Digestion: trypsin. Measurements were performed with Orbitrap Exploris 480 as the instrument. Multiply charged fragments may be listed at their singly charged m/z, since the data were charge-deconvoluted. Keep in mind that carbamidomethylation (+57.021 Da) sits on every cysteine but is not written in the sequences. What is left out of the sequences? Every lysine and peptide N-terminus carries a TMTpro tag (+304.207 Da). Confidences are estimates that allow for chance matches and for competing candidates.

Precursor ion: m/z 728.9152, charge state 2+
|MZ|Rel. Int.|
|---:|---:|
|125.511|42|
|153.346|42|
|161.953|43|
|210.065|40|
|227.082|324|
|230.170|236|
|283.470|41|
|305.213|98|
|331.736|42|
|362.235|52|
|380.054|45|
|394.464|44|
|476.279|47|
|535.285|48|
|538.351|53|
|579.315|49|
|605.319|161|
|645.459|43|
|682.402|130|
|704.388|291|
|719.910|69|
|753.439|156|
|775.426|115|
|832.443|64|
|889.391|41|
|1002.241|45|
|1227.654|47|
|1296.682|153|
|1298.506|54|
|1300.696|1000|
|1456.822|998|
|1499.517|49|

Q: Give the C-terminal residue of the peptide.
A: Lysine, i.e. K.

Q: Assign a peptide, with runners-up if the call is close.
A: GNEVAGSSK (very high, 99%)

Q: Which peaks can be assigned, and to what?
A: parent+ (1456.822) | b4+ (704.388) | b3+ (605.319) | y5+ (753.439) | y4+ (682.402) | b5+ (775.426) | intact tag (305.213) | parent-H2O++ (719.910) | b6+ (832.443) | y2+ (538.351) | b1+ (362.235) | b2+ (476.279)

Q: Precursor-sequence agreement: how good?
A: A theoretical m/z of 728.9162 puts the error at -1.4 ppm.

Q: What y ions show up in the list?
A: y2, y4 and y5.